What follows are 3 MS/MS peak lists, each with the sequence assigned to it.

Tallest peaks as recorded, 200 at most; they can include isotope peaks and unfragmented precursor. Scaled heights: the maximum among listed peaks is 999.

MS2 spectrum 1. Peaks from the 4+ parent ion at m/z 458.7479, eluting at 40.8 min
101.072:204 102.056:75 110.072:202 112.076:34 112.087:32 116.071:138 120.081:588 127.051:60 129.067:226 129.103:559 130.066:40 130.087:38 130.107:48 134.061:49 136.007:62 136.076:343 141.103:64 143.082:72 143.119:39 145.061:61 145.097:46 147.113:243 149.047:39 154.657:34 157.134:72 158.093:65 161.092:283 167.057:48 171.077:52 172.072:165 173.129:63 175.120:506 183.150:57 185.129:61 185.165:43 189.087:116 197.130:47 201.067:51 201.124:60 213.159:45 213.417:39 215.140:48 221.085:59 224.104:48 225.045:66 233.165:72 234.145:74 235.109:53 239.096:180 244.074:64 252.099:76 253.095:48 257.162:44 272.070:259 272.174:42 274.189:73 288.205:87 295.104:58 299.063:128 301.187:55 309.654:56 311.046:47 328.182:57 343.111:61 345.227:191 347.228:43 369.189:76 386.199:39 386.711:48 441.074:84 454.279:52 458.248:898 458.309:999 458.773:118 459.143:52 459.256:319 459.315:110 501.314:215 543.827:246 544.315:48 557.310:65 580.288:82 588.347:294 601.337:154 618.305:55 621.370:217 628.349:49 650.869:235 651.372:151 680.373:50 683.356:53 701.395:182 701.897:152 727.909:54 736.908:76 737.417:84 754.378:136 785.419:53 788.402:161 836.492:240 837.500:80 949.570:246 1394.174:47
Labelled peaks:
y_1: 175.120
y_2: 274.189
y_3: 345.227
y_5: 621.370
y_7: 836.492
y_8: 949.570
y_9^2+: 543.827
y_10^2+: 601.337
y_11^2+: 650.869
y_12^2+: 701.395
y_13^2+: 736.908
b_2: 189.087
y_1-17: 158.093
y_2-17: 257.162
y_13-18^2+: 727.909
y_14-17^2+: 785.419
b_2-18: 171.077
a_2: 161.092
immonium H: 110.072
immonium R-17: 112.087
immonium Y: 136.076
y_11^2+ isotope: 651.372
y_12^2+ isotope: 701.897
y_7 isotope: 837.500
Suggested sequence: TSGNATVDHLSKYLAVR, probability 0.99
From protein: E3 ubiquitin-protein ligase RING2 (RNF2, Q99496)

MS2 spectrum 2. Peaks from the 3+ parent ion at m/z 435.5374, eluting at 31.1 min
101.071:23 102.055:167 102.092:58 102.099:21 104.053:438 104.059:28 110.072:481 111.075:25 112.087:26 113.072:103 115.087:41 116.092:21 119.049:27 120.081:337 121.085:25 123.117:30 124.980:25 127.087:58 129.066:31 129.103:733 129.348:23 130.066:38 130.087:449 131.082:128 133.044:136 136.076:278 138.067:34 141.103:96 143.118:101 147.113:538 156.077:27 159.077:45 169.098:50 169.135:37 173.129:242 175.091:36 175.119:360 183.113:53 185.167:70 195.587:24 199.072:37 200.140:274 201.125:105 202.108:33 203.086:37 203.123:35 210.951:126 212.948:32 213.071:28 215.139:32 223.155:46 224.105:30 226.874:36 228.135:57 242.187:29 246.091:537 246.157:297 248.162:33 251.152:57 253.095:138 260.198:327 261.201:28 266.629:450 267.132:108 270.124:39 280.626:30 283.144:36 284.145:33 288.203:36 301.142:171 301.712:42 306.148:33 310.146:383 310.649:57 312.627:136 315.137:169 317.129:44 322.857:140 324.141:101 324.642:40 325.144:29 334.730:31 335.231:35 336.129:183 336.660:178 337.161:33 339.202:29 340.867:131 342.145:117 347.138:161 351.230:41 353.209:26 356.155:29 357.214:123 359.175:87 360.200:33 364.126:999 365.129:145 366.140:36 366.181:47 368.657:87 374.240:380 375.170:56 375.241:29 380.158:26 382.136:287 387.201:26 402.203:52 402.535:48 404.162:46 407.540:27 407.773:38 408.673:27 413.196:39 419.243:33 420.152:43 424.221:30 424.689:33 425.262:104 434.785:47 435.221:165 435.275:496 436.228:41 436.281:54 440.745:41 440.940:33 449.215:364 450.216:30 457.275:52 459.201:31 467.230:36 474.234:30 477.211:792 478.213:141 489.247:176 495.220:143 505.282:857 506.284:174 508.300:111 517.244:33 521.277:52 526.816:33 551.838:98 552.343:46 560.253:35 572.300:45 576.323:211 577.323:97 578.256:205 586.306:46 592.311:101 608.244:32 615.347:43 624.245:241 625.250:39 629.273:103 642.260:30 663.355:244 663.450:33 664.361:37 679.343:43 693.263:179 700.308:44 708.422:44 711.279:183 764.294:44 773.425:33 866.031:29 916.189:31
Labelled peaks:
y_1: 147.113
y_2: 260.198
y_3: 374.240
y_4: 505.282
y_5: 576.323
y_6: 663.355
b_3: 382.136
b_4: 495.220
b_5: 642.260
y_1-18: 129.103
y_1-17: 130.087
y_2-18: 242.187
y_3-17: 357.214
b_3-18: 364.126
b_4-18: 477.211
b_5-64: 578.256
b_5-18: 624.245
b_5-18^2+: 312.627
b_6-18: 711.279
a_1: 102.055
a_4: 467.230
internal SA-28: 131.082
internal SA: 159.077
internal AM-28: 175.091
internal NI-28: 200.140
internal AM: 203.086
internal HL-28: 223.155
internal NI: 228.135
internal MN: 246.091
internal HL: 251.152
internal DH: 253.095
internal AMN: 317.129
internal MNI: 359.175
internal SAMN: 404.162
immonium M: 104.053
immonium H: 110.072
immonium H isotope: 111.075
y_2 isotope: 261.201
b_3-18 isotope: 365.129
y_3 isotope: 375.241
b_4-18 isotope: 478.213
y_4 isotope: 506.284
y_5 isotope: 577.323
b_5-18 isotope: 625.250
y_6 isotope: 664.361
Suggested sequence: EDHLM(+15.99)SAMNIK, probability 0.99

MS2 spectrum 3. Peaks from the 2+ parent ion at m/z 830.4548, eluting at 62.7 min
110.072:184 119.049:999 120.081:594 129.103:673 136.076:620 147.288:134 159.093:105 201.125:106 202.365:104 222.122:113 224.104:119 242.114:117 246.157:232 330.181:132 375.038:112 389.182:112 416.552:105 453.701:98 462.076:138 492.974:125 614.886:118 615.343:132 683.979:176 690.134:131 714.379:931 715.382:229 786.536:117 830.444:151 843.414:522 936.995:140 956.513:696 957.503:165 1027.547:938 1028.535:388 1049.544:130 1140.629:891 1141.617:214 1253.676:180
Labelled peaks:
y_2: 246.157
y_6: 714.379
y_7: 843.414
y_8: 956.513
y_9: 1027.547
y_10: 1140.629
b_3-18: 242.114
b_4-18: 389.182
b_6-18: 615.343
immonium F: 120.081
y_6 isotope: 715.382
Suggested sequence: ATSFLLALEPELEAR, probability 0.90
From protein: Dolichyl-diphosphooligosaccharide--protein glycosyltransferase subunit 1 (RPN1, P04843)

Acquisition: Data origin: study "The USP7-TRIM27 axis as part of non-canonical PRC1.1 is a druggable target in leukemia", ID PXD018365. The origin of the sample is Homo sapiens. The digestion used trypsin. Acquired on Q Exactive with HCD.